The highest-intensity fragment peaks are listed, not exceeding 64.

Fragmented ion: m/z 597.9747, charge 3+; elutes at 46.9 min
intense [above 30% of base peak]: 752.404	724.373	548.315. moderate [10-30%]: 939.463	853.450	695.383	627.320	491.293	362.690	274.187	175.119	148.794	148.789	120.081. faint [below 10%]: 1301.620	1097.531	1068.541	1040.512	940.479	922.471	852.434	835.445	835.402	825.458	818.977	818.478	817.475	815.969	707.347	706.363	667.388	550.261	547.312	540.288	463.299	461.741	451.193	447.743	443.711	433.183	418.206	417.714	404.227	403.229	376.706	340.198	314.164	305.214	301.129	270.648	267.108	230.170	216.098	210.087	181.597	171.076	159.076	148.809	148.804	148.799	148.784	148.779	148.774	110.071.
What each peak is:
y1: 175.119
y2: 274.187
y3: 403.229
y4: 540.288
y4++: 270.648
y5: 627.320
y5++: 314.164
y6: 724.373
y6++: 362.690
y7: 852.434
y8: 939.463
y9: 1040.512
y10: 1097.531
y12: 1301.620
b1: 491.293
b2: 548.315
b3: 695.383
b4: 752.404
b5: 853.450
b6: 940.479
b7: 1068.541
y6-H2O: 706.363
y6-NH3: 707.347
y7-NH3: 835.402
y7-H2O++: 417.714
y7-NH3++: 418.206
b5-H2O: 835.445
b6-H2O: 922.471
a1: 463.299
a3: 667.388
a5: 825.458
internal GT: 159.076
internal SQ: 216.098
internal HE: 267.108
internal PSHE: 451.193
internal PSHEV: 550.261
H immonium: 110.071
F immonium: 120.081
intact tag: 305.214
Peptide matches:
- (tmtpro)-WGFGTSQPSHEVR: firm
Modified residues: a TMTpro tag on the N-terminus; Molecular formula: C74[13C]7H119N21[15N]2O23; Calculated monoisotopic mass: 1790.9025 Da; Mass error: -0.1 ppm; Intensity explained: 79%; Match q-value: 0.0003; Organism: Mus musculus; Observed mass: 1790.902 Da; Order not shown by the fragments: none

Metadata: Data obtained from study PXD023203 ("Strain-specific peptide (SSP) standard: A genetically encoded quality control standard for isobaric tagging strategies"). Derived from Mus musculus. Recorded for this sample: material: liver; mixed channels: liver from 8 mouse strains (129S1/SvImJ, A/J, C57BL/6J, CAST/EiJ, NOD/ShiLtJ, NZO/HlLtJ, PWK/PhJ, WSB/EiJ). Digestion protease: trypsin. Fragment spectra were generated by HCD and measured on Orbitrap Eclipse.